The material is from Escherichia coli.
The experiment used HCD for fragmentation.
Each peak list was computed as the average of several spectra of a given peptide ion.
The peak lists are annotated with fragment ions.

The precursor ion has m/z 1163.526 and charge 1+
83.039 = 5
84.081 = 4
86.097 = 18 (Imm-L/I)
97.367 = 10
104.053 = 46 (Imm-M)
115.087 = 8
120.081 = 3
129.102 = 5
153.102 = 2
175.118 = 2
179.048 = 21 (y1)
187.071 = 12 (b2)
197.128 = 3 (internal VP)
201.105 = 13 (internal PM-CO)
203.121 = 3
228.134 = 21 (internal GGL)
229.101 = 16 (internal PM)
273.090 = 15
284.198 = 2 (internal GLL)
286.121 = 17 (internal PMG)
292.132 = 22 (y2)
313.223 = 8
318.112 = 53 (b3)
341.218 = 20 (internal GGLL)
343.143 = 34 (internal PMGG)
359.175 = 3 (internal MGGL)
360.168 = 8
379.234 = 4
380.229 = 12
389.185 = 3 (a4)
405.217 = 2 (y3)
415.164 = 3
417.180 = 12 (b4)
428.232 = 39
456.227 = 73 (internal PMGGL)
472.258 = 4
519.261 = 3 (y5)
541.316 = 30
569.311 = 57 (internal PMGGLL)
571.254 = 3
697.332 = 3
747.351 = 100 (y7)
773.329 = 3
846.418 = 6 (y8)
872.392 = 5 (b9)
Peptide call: DAMVPMGGLLC[+57.0215] (99%)
Modified residues: carbamidomethylation on C11; Chemical formula: C48H82N12O15S3; Matched intensity: 76%; Bond coverage: 7 of 10; Protein: Tryptophanase (tnaA, P0A853); Order not fixed by the main ion series: D1-A2, P5-M6